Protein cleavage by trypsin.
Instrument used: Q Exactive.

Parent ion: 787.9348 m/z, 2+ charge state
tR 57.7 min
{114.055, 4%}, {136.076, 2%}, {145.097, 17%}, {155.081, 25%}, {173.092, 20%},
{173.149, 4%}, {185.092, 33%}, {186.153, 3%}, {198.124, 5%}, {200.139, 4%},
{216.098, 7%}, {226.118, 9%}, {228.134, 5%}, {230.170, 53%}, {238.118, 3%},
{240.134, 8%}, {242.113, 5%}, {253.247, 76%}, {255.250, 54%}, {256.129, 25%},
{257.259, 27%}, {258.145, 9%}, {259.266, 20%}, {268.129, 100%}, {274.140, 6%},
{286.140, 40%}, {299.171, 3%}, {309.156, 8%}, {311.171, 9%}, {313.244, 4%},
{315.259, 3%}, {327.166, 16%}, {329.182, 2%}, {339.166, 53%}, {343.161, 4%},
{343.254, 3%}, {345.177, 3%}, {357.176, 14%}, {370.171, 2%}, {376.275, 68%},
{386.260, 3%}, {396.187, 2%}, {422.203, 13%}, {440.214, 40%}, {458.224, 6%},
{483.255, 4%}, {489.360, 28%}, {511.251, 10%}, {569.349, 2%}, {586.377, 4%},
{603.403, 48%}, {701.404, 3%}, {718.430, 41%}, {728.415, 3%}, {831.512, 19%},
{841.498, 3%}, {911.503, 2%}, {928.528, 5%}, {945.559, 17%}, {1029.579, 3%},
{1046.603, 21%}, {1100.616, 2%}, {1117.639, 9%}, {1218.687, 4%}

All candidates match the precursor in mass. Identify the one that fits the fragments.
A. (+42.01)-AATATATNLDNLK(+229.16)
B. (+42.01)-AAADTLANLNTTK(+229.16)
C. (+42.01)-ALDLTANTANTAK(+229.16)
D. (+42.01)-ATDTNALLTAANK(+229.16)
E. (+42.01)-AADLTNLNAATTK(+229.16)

The answer is A.

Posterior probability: 99%
Peak identities:
376.275: y1+
489.360: y2+
603.403: y3+
718.430: y4+
831.512: y5+
945.559: y6+
1046.603: y7+
1117.639: y8+
1218.687: y9+
114.055: b1+
185.092: b2+
286.140: b3+
357.176: b4+
458.224: b5+
586.377: y3-NH3+
701.404: y4-NH3+
928.528: y6-NH3+
1029.579: y7-NH3+
1100.616: y8-NH3+
268.129: b3-H2O+
339.166: b4-H2O+
440.214: b5-H2O+
511.251: b6-H2O+
258.145: a3+
329.182: a4+
145.097: internal-AT-CO
155.081: internal-AT-H2O
173.092: internal-AT
200.139: internal-NL-CO
216.098: internal-TN
228.134: internal-NL
256.129: internal-TAT-H2O
274.140: internal-TAT
343.161: internal-NLD
345.177: internal-ATAT
230.170: tag ion